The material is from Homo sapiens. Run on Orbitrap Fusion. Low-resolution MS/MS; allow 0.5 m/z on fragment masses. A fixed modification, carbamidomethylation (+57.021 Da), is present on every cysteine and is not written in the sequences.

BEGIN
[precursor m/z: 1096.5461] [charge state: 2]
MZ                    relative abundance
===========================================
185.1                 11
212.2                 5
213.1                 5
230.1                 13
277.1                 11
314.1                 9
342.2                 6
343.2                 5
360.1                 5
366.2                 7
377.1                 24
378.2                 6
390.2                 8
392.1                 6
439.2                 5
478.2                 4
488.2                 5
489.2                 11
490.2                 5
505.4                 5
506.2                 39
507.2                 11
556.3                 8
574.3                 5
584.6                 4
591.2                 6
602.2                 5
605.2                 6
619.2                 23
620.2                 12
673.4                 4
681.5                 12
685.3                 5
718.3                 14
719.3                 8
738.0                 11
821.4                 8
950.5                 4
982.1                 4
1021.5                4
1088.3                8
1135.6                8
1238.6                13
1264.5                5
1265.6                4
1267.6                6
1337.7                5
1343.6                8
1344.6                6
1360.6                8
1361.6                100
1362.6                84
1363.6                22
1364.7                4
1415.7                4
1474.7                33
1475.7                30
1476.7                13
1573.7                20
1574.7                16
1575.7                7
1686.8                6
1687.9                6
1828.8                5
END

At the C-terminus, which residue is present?
Arginine, R.

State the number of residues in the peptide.
It contains 18 residues.

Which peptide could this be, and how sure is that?
NDFEIVLPENAEK(+8)ELEER(+10)
Confidence in the match: confident

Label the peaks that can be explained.
y1 (185.1); b2-NH3 (213.1); b2 (230.1); y2 (314.1); b3-NH3 (360.1); b3 (377.1); b3 isotope (378.2); a4 (478.2); b4-H2O (488.2); b4-NH3 (489.2); b4-NH3 isotope (490.2); b4 (506.2); b4 isotope (507.2); y4 (556.3); a5 (591.2); b5-NH3 (602.2); b5 (619.2); b5 isotope (620.2); y11^2+ (681.5); y5 (685.3); b6 (718.3); b6 isotope (719.3); y12^2+ (738.0); y6 (821.4); y7 (950.5); y16^2+ (982.1); y8 (1021.5); y9 (1135.6); y10 (1264.5); y10 isotope (1265.6); y11 (1361.6); y11 isotope (1362.6); y12 (1474.7); y12 isotope (1475.7); y13 (1573.7); y13 isotope (1574.7); y14 (1686.8); y14 isotope (1687.9)

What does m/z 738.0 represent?
Peak at m/z 738.0, assigned y12^2+: the last 12 residues (LPENAEKELEER), charge 2+.

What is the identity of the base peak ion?
At m/z 1361.6: y11, corresponding to the last 11 residues (PENAEKELEER), charge 1+.

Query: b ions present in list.
b2, b3, b4, b5 and b6.

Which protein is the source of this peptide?
Cell division cycle 5-like protein (CDC5L, Q99459), residues 488 to 505.